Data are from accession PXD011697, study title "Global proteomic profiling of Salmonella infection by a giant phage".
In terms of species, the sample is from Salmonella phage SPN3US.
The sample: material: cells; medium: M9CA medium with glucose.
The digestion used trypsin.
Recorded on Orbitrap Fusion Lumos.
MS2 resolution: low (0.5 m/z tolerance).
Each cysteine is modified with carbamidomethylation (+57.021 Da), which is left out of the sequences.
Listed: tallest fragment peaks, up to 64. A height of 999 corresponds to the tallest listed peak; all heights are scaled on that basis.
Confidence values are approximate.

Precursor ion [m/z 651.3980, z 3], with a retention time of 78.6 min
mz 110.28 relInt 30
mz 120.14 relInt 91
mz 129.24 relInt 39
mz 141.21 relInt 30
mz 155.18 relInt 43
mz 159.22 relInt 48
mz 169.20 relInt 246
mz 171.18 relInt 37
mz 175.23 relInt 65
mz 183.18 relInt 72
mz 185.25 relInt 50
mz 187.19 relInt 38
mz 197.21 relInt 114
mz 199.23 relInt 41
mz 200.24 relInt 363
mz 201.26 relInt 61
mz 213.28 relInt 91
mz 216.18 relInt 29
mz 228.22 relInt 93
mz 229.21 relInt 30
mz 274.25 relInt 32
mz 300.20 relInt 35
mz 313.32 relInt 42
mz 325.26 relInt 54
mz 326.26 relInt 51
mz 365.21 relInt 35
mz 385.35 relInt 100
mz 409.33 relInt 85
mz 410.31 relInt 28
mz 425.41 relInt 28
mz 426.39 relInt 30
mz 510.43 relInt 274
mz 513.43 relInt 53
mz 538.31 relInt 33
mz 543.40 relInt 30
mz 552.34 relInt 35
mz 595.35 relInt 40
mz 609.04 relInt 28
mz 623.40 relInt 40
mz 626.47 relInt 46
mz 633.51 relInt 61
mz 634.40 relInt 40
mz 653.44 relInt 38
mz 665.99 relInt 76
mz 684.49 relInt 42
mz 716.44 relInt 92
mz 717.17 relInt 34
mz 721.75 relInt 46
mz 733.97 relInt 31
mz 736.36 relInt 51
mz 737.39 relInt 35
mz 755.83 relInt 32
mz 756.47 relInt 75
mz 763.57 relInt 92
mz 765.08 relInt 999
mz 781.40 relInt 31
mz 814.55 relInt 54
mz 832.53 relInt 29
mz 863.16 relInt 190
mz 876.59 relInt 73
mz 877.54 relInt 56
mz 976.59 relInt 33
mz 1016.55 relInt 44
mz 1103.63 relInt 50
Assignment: NLPVPTNLNLIHLKPLR 99%
Mods: none; Elemental formula: C90H154N26O22; Theoretical neutral mass: 1951.1731 Da; Mass error: -0.5 ppm; Explained intensity: 55%; Bonds covered: 13 of 16; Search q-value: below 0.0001; Stretches of unproven order: N1-L2, N9-L10, P15-L16
Peak annotations:
mz 110.28 relInt 30 ion imm. H
mz 120.14 relInt 91 ion n/a
mz 129.24 relInt 39 ion n/a
mz 141.21 relInt 30 ion n/a
mz 155.18 relInt 43 ion n/a
mz 159.22 relInt 48 ion n/a
mz 169.20 relInt 246 ion n/a
mz 171.18 relInt 37 ion n/a
mz 175.23 relInt 65 ion y1
mz 183.18 relInt 72 ion n/a
mz 185.25 relInt 50 ion n/a
mz 187.19 relInt 38 ion n/a
mz 197.21 relInt 114 ion n/a
mz 199.23 relInt 41 ion n/a
mz 200.24 relInt 363 ion a2
mz 201.26 relInt 61 ion n/a
mz 213.28 relInt 91 ion n/a
mz 216.18 relInt 29 ion n/a
mz 228.22 relInt 93 ion b2
mz 229.21 relInt 30 ion n/a
mz 274.25 relInt 32 ion n/a
mz 300.20 relInt 35 ion n/a
mz 313.32 relInt 42 ion n/a
mz 325.26 relInt 54 ion b3
mz 326.26 relInt 51 ion n/a
mz 365.21 relInt 35 ion n/a
mz 385.35 relInt 100 ion y3
mz 409.33 relInt 85 ion n/a
mz 410.31 relInt 28 ion n/a
mz 425.41 relInt 28 ion b8(2+)
mz 426.39 relInt 30 ion n/a
mz 510.43 relInt 274 ion y13(3+)
mz 513.43 relInt 53 ion y4
mz 538.31 relInt 33 ion n/a
mz 543.40 relInt 30 ion n/a
mz 552.34 relInt 35 ion y9(2+)
mz 595.35 relInt 40 ion n/a
mz 609.04 relInt 28 ion y10(2+)
mz 623.40 relInt 40 ion n/a
mz 626.47 relInt 46 ion y5
mz 633.51 relInt 61 ion n/a
mz 634.40 relInt 40 ion n/a
mz 653.44 relInt 38 ion n/a
mz 665.99 relInt 76 ion y11(2+)
mz 684.49 relInt 42 ion n/a
mz 716.44 relInt 92 ion y12(2+)
mz 717.17 relInt 34 ion n/a
mz 721.75 relInt 46 ion n/a
mz 733.97 relInt 31 ion n/a
mz 736.36 relInt 51 ion n/a
mz 737.39 relInt 35 ion n/a
mz 755.83 relInt 32 ion n/a
mz 756.47 relInt 75 ion n/a
mz 763.57 relInt 92 ion y6
mz 765.08 relInt 999 ion y13(2+)
mz 781.40 relInt 31 ion n/a
mz 814.55 relInt 54 ion y14(2+)
mz 832.53 relInt 29 ion n/a
mz 863.16 relInt 190 ion y15(2+)
mz 876.59 relInt 73 ion y7
mz 877.54 relInt 56 ion n/a
mz 976.59 relInt 33 ion n/a
mz 1016.55 relInt 44 ion n/a
mz 1103.63 relInt 50 ion n/a